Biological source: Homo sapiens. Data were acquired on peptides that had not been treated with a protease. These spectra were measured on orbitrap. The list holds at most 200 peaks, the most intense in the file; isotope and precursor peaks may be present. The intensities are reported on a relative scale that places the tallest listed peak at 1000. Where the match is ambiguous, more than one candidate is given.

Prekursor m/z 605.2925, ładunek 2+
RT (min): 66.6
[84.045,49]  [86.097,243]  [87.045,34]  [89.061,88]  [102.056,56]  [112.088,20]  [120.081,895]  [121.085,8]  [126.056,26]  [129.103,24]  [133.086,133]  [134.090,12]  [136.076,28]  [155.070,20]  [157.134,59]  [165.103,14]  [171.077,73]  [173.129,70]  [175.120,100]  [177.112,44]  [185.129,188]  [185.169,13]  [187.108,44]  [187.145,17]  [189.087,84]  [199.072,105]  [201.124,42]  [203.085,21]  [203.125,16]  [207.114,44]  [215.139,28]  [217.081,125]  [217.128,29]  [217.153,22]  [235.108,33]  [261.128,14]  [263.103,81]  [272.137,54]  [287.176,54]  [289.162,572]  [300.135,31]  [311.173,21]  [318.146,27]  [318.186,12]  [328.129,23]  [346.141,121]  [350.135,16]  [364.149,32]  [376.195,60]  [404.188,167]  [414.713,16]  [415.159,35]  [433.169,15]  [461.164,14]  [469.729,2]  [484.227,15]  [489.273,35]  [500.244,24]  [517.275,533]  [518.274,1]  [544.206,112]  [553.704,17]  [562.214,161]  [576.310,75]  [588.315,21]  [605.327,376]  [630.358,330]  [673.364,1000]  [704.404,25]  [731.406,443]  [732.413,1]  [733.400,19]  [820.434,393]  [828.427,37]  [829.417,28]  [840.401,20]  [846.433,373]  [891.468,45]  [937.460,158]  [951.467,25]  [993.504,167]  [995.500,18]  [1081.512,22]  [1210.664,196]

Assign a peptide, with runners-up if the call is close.
ESFDTILDNR
Assignment confidence: 0.99

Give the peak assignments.
immonium E-H2O 84.045
immonium L/I 86.097
a1 102.056
immonium R-NH3 112.088
immonium F 120.081
immonium F 13C 121.085
y1 175.120
int. TI-CO 187.145
a2 189.087
b2-H2O 199.072
int. SF-CO 207.114
int. TI 215.139
b2 217.081
int. SF 235.108
int. FD 263.103
y2-NH3 272.137
y2 289.162
b3-H2O 346.141
int. SFD 350.135
b3 364.149
y3 404.188
y7-H2O^2+ 414.713
b4-H2O 461.164
y4-NH3 500.244
y4 517.275
y4 13C 518.274
b5-H2O 562.214
y5 630.358
y6 731.406
y6 13C 732.413
y7-H2O 828.427
y7-NH3 829.417
y7 846.433
y8 993.504

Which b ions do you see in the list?
b2 and b3.

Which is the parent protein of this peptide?
UPF0500 protein C1orf216 (C1orf216, Q8TAB5), residues 200 to 209.